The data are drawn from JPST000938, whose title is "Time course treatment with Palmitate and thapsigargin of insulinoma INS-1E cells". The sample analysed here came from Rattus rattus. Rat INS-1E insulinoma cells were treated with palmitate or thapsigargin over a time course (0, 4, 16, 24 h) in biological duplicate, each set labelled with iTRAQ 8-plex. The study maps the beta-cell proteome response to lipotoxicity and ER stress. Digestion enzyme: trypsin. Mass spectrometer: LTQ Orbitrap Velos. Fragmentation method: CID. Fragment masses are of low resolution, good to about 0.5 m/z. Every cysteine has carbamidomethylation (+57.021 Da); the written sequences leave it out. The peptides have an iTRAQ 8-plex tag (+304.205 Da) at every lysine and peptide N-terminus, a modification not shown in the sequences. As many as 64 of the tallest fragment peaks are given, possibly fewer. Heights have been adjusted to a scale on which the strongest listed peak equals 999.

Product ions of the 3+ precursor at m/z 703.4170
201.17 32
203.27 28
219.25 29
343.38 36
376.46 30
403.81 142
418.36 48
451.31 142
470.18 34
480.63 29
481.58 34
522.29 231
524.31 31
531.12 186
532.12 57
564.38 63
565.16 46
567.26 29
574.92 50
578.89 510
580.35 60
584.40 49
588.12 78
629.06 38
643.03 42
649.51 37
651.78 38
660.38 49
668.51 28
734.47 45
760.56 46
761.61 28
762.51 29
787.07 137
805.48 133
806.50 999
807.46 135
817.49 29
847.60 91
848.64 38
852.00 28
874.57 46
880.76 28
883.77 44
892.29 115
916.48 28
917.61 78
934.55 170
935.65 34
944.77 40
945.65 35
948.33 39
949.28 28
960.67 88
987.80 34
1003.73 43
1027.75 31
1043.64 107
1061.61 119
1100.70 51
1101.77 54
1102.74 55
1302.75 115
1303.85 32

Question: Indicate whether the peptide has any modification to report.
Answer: Modifications to report: none.

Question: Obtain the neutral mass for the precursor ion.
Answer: Multiplying (m/z − 1.00728) by 3 gives a neutral mass of 2107.229 Da.

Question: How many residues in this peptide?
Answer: 14 residues long.

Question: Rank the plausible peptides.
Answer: TGTGLLLTLQPEEK
Confidence in the match: confident, 99%

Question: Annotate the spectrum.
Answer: 403.81: y4^2, 451.31: y1, 522.29: b8-H2O^2, 524.31: y6^2, 531.12: b8^2, 564.38: b3, 574.92: y7^2, 578.89: b9-H2O^2, 580.35: y2, 734.47: b5, 806.50: y4, 807.46: y4 M+1, 847.60: b6, 848.64: b6 M+1, 852.00: y13^2, 917.61: y5-NH3, 934.55: y5, 935.65: y5 M+1, 960.67: b7, 1043.64: b8-H2O, 1061.61: b8, 1302.75: b10, 1303.85: b10 M+1

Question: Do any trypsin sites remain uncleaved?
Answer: There are none.

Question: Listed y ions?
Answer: y1, y2, y4, y5, y6, y7 and y13.

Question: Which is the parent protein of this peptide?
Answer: Glucosylceramidase (Gba1, B2RYC9, Rattus norvegicus), residues 80 to 93.

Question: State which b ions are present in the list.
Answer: b3, b5, b6, b7, b8 and b10.